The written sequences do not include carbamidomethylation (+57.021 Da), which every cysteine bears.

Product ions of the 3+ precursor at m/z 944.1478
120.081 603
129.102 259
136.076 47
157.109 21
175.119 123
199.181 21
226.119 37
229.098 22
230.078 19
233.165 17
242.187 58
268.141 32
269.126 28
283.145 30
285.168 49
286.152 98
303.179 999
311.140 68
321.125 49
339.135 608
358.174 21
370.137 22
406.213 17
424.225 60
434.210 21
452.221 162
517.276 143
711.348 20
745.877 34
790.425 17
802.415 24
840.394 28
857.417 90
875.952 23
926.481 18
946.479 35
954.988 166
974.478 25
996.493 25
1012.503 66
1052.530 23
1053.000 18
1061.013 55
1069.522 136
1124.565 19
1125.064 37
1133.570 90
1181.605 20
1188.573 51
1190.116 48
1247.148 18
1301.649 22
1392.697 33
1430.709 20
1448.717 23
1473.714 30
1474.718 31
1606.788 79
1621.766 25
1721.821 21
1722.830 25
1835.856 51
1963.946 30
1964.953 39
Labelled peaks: immonium F = 120.081, immonium Y = 136.076, y1-H2O = 157.109, y1 = 175.119, PQ internal = 226.119, ND internal = 230.078, LK internal = 242.187, y2-H2O = 285.168, y2-NH3 = 286.152, y2 = 303.179, a2 = 311.140, b2-H2O = 321.125, b2 = 339.135, KND internal = 358.174, a3 = 424.225, b3-H2O = 434.210, b3 = 452.221, y4 = 517.276, y12(2+) = 745.877, b6-NH3 = 790.425, y13(2+) = 802.415, y7-NH3 = 840.394, y7 = 857.417, y14(2+) = 875.952, y15(2+) = 926.481, y16-NH3(2+) = 946.479, y16(2+) = 954.988, y8-NH3 = 996.493, y17(2+) = 1012.503, y18-NH3(2+) = 1061.013, y18(2+) = 1069.522, y19-NH3(2+) = 1125.064, y19(2+) = 1133.570, y20-NH3(2+) = 1181.605, y20(2+) = 1190.116, y12-NH3 = 1473.714, y12-NH3 13C = 1474.718
Possible identities:
1. [Formyl]-YFLLKNDGTFIGYKERPQDVDQR (confidence 0.85)
Modifications: formylation on the N-terminus
Molecular formula: C128H192N34O39
Monoisotopic mass: 2829.4086 Da
Mass error: +4.6 ppm
Matched intensity: 81%
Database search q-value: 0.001
Species: Homo sapiens
Measured neutral mass: 2829.422 Da
Stretches of unproven order: Y1-F2, G12-R16, P17-D19, V20-D21

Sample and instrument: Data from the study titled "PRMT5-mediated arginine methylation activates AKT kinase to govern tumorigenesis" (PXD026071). The biological source of the sample is Homo sapiens. Experimental condition: strain: HEK293T; material: cells; genotype: HA-AKT1 overexpression; time: 48 h post transfection; extract: HA immunoprecipitation, AKT1 gel band. Digestion was done with trypsin. Fragmentation by HCD; spectra measured on Orbitrap Fusion Lumos.